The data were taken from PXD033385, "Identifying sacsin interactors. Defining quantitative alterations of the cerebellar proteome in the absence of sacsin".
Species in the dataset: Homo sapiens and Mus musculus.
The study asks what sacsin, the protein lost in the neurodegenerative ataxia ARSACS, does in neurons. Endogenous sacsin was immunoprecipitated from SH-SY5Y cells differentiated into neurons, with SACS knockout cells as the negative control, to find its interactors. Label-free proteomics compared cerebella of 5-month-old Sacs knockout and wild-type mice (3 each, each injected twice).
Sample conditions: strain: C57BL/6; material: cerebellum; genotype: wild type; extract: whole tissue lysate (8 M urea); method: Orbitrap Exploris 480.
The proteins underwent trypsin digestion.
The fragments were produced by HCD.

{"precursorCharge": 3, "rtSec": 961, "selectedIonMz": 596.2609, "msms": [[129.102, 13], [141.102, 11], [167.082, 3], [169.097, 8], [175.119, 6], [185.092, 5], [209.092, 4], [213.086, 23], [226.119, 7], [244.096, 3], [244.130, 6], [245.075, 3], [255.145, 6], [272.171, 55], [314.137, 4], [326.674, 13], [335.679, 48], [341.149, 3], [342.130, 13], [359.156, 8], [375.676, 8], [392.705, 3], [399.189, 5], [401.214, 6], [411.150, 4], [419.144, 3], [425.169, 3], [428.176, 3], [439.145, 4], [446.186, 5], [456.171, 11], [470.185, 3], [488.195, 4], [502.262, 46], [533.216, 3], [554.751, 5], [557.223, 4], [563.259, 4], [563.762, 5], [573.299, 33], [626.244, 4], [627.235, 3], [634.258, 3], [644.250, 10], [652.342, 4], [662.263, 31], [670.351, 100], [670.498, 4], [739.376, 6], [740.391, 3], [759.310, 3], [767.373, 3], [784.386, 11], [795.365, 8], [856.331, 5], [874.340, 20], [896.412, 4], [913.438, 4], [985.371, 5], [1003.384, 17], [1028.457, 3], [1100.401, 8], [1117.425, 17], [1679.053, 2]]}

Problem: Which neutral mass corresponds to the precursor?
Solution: 1785.761 Da, i.e. (m/z − 1.00728) × 3.

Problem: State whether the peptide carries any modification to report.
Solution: No reportable modification.

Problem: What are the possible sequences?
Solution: DKDSSEPDENPATEPR
ID confidence: very strong, 98%
Runners-up: none in contention

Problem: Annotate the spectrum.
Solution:
175.119	y1
272.171	y2
401.214	y3
502.262	y4
573.299	y5
670.351	y6
335.679	y6^2
784.386	y7
392.705	y7^2
913.438	y8
1028.457	y9
563.259	y10^2
244.130	b2
359.156	b3
446.186	b4
533.216	b5
662.263	b6
759.310	b7
874.340	b8
1003.384	b9
1117.425	b10
255.145	y2-17
652.342	y6-18
326.674	y6-18^2
767.373	y7-17
896.412	y8-17
554.751	y10-17^2
226.119	b2-18
341.149	b3-18
342.130	b3-17
428.176	b4-18
644.250	b6-18
856.331	b8-18
985.371	b9-18
1100.401	b10-17
634.258	b12-18^2
141.102	int. PA-28
169.097	int. PA
185.092	int. PD-28
213.086	int. PD
245.075	int. DE
314.137	int. SEP
399.189	int. PATE
419.144	int. DSSE
456.171	int. PDEN
563.762	y10^2 isotope

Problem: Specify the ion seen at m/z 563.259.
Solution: The signal at m/z 563.259 is annotated y10^2: the last 10 residues (PDENPATEPR), charge 2+.

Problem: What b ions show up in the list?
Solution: b2, b3, b4, b5, b6, b7, b8, b9 and b10.

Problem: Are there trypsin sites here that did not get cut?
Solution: Cleavage was missed after K2, for a total of 1.